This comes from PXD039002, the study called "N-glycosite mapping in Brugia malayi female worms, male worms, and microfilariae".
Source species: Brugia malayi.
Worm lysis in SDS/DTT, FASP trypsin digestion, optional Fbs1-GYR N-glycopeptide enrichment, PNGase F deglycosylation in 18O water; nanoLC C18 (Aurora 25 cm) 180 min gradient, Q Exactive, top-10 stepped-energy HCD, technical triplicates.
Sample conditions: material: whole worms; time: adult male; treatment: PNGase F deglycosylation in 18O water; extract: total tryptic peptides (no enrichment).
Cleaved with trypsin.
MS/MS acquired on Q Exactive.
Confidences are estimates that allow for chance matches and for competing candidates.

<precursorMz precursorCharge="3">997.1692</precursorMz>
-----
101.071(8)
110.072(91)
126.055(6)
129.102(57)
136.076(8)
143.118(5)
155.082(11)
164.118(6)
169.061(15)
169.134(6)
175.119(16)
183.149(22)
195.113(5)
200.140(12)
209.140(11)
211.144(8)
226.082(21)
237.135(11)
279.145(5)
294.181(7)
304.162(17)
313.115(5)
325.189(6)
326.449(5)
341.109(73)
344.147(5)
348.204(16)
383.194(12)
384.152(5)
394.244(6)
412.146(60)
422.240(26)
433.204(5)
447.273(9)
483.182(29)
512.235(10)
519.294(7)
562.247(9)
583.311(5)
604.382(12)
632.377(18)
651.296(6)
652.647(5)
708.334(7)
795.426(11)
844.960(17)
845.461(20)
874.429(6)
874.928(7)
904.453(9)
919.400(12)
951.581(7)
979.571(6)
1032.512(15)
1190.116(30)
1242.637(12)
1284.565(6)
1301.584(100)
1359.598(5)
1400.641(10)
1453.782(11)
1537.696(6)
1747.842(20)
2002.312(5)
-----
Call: AD[Dehydrated]GDAAKPPVQPIPLHVPGIDEVEEEER
Probability correct: 85%
Precursor error: +1.0 ppm
Bond coverage: 17 of 27
Fragment assignments:
1301.58: y11
110.07: immonium H
341.11: b4
412.15: b5
1190.12: y21^2
483.18: b6
422.24: int. PPVQ
183.15: int. PI-CO
226.08: b3
1747.84: y15
845.46: b17^2 isotope
632.38: int. PPVQPI
304.16: y2
844.96: b17^2
175.12: y1
348.20: int. PLH
169.06: b2
1032.51: b11
200.14: int. AK
919.40: y7
1242.64: b13
383.19: int. PGID
795.43: b16^2
237.14: int. HV
155.08: int. PG
209.14: int. HV-CO
512.24: int. PGIDE
904.45: b10
562.25: y4
447.27: int. PLHV
211.14: int. PI
101.07: immonium Q
519.29: int. PPVQP
874.93: y15^2 isotope
708.33: b8
294.18: int. PPV
1284.57: y11-NH3
874.43: y15^2
325.19: int. PVQ
394.24: int. AKPP
651.30: y11^2
384.15: a5
313.12: a4
195.11: int. PP
433.20: y3
344.15: int. DEV